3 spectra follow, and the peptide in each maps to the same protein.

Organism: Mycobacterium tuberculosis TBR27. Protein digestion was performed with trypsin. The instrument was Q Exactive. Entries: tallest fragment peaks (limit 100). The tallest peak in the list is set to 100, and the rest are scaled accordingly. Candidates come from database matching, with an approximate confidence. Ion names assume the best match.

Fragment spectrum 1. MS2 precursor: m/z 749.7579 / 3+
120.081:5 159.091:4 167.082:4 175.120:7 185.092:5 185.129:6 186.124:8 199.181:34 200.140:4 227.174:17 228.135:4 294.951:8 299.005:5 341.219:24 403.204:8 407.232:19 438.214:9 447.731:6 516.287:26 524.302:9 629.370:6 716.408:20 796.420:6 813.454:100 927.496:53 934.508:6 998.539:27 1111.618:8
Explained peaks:
ion	m/z
y1 +R	175.120
y3 +NN	403.204
y4 +L	516.287
y5 +L	629.370
y6 +S	716.408
y7 +P	813.454
y7(2+)	407.232
y8 +N	927.496
y9 +A	998.539
y10 +L	1111.618
b2 +LL	227.174
b3 +N	341.219
y7-NH3	796.420
b9-H2O	934.508
a2	199.181
PS-H2O internal	167.082
PS internal	185.092
LA internal	185.129
LN-CO internal	200.140
LN internal	228.135
Imm-W	159.091
ID: LLNVGPWATLALANPSLLNNR
Assignment confidence: 99%
Not ruled out: none

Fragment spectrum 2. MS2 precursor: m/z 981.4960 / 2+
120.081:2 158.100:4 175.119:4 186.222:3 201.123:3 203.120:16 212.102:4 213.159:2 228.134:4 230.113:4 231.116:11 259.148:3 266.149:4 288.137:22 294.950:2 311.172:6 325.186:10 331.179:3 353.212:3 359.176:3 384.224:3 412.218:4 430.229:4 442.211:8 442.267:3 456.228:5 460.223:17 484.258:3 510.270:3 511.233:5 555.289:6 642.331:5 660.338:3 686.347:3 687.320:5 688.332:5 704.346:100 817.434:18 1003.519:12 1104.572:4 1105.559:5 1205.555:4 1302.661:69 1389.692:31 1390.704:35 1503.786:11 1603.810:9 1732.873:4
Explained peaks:
ion	m/z
y1 +R	175.119
y7	704.346
y8 +L	817.434
y9 +W	1003.519
y10 +T	1104.572
y12 +PT	1302.661
y13 +S	1389.692
y15 +TL	1603.810
b2 +MV	231.116
b3 +G	288.137
b4 +A	359.176
b5 +T	460.223
b7 +LS	660.338
y7-NH3	687.320
y13-H2O(2+)	686.347
b5-H2O	442.211
b6-H2O	555.289
b7-H2O	642.331
a2	203.120
a4	331.179
LS internal	201.123
GAT-H2O internal	212.102
VGA internal	228.134
GAT internal	230.113
Imm-F	120.081
y10 M+1	1105.559
y13 M+1	1390.704
ID: MVGATLSPTTWLPFGGGNR
Assignment confidence: 98%
Not ruled out: none

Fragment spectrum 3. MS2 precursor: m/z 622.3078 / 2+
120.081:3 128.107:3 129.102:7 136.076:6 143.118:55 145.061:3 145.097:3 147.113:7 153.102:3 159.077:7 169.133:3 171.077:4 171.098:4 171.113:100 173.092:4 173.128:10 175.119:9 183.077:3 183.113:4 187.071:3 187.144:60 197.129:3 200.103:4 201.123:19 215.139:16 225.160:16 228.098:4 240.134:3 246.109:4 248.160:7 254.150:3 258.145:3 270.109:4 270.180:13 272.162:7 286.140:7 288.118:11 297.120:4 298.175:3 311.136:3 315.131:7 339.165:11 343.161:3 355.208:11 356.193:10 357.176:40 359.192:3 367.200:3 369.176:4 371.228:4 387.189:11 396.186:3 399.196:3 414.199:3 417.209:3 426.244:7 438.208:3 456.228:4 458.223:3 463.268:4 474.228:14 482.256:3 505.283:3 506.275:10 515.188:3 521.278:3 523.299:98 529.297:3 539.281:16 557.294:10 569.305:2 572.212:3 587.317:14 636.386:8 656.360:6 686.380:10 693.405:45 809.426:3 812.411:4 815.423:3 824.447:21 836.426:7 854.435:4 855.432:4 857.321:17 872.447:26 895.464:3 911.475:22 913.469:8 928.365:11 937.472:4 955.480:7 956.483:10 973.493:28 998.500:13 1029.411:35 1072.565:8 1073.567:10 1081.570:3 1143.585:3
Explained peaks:
ion	m/z
y1 +R	175.119
y4 +PGP	426.244
y5 +P	523.299
y6 +L	636.386
y7 +G	693.405
y8 +M	824.447
y9 +S	911.475
y10 +S	998.500
b2 +SG	145.061
b3 +T	246.109
y5-NH3	506.275
b3-H2O	228.098
b4-H2O	315.131
ID: SGTSSMGLPPGPR
Assignment confidence: 99%
Not ruled out: none

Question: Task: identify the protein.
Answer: Putative cytochrome P450 135B1 (cyp135B1, P9WPM9).

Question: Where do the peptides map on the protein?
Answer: SGTSSMGLPPGPR (2-14), LLNVGPWATLALANPSLLNNR (176-196), MVGATLSPTTWLPFGGGNR (368-386).

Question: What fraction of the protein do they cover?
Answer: 53 of its 472 residues (11%).